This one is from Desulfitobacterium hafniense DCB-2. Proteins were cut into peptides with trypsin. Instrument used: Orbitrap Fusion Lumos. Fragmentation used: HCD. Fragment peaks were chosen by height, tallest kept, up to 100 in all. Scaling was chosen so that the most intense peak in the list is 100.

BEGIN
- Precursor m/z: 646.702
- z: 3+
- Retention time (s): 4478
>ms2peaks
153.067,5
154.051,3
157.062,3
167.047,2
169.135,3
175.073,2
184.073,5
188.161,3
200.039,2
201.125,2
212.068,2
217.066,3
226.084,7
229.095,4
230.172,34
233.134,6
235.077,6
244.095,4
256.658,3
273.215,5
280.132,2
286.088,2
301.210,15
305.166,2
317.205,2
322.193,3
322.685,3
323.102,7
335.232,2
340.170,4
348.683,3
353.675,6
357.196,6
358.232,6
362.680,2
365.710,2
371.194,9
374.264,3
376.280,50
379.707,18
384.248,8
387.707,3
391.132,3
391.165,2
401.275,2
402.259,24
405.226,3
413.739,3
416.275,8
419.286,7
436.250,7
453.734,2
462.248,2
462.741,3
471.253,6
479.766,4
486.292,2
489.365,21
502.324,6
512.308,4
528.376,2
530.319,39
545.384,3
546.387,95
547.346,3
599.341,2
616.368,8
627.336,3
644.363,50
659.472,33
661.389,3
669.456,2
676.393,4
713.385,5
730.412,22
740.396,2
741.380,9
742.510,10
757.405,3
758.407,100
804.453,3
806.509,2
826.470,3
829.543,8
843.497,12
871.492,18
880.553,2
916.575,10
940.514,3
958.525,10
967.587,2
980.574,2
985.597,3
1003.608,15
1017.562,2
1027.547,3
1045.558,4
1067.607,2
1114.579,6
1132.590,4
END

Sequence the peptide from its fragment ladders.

The neutral mass of the precursor (m/z 646.702, 3+) is 1937.084 Da.

y ladder, starting at 19.018 for water plus a proton, read from the C-terminus:
y1 376.280: +357.262 = K(+229.16)
y2 489.365: +113.085 = L/I
y3 546.387: +57.022 = G
y4 659.472: +113.085 = L/I
y5 806.509: +147.037 = M(+15.99)
y7 980.574: +174.065 = perhaps S + S
y8 1067.607: +87.033 = S
Remainder from the last y ion to MH+: 870.48 = a gap (residues unknown)

Starting from a proton (1.007), the b series reads from the N-terminus:
b1 301.210: +300.203 = A with the terminal +229.16
b2 402.259: +101.049 = T
b3 530.319: +128.060 = Q
b4 644.363: +114.044 = N
b5 758.407: +114.044 = N
b6 871.492: +113.085 = L/I
b7 958.525: +87.033 = S
b8 1045.558: +87.033 = S
b9 1132.590: +87.032 = S

We match the spectrum to [+229.1629]-ATQNNISSSM[+15.9949]IGLK[+229.1629], calculated mass 1937.066 Da. The mass differences alone cannot distinguish L from I.

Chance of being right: 0.99
Fragment matches:
ion	m/z
b5	758.407
y3	546.387
b4	644.363
y1	376.280
b3	530.319
tag ion	230.172
y4	659.472
b2	402.259
a5	730.412
y2	489.365
b6	871.492
b1	301.210
y8-CH4SO	1003.608
a6	843.497
b7	958.525
y5-CH4SO	742.510
y7-CH4SO	916.575
b5-NH3	741.380
y6-CH4SO	829.543
a4	616.368
b2-H2O	384.248
internal-SM[+15.9949]	235.077
a3	502.324
b9-H2O	1114.579
a1	273.215
b9	1132.590
b8	1045.558
b3-H2O	512.308
internal-NN	229.095
b7-H2O	940.514
b8-H2O	1027.547
a2	374.264
b4-NH3	627.336
internal-SM[+15.9949]-H2O	217.066
internal-SS-H2O	157.062
a8	1017.562
y8	1067.607
internal-IS	201.125
y3-H2O	528.376
y5	806.509
internal-SS	175.073
y7	980.574
b5-H2O	740.396